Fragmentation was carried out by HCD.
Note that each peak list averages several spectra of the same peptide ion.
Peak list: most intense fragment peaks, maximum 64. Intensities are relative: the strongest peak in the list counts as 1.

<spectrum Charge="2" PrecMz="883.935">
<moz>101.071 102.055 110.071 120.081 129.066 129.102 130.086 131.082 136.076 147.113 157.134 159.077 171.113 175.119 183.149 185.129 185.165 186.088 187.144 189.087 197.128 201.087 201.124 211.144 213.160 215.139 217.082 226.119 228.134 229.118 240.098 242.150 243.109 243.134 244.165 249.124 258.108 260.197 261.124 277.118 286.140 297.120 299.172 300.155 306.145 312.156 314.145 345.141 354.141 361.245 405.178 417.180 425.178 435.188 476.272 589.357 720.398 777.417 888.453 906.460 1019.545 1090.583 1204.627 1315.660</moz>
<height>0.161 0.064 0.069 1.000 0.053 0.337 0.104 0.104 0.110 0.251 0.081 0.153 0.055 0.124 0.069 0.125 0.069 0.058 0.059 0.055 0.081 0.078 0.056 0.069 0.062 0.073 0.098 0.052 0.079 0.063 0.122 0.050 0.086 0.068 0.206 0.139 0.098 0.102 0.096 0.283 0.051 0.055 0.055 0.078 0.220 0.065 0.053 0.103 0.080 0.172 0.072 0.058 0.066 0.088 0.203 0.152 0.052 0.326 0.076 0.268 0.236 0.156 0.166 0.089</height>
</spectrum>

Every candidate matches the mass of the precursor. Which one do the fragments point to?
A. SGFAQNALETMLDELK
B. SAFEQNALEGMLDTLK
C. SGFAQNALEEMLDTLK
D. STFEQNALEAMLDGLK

B
In terms of matched b and y ions, the counts are 2 for A, 14 for B, 6 for C and 3 for D.

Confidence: almost certain, 99%
Marked peaks: y1+ (147.113), y2+ (260.197), y3+ (361.245), y4+ (476.272), y5+ (589.357), y6+ (720.398), y7+ (777.417), y8+ (906.460), y9+ (1019.545), y10+ (1090.583), y11+ (1204.627), b2+ (159.077), b3+ (306.145), b4+ (435.188), y1-H2O+ (129.102), y1-NH3+ (130.086), y8-H2O+ (888.453), y12-NH3+ (1315.660), b4-H2O+ (417.180), a2+ (131.082), internal AL-CO (157.134), internal AL (185.129), internal NA (186.088), internal TL-CO (187.144), internal DT-CO (189.087), internal TL-H2O (197.128), internal LD-CO (201.124), internal TL (215.139), internal DT (217.082), internal LD (229.118), internal EQ-H2O (240.098), internal QN (243.109), internal LE (243.134), internal FE-CO (249.124), internal EQ (258.108), internal FE (277.118), internal NAL (299.172), internal LEG (300.155), internal QNA (314.145), internal FEQ (405.178), imm. Q (101.071), imm. E (102.055), imm. F (120.081)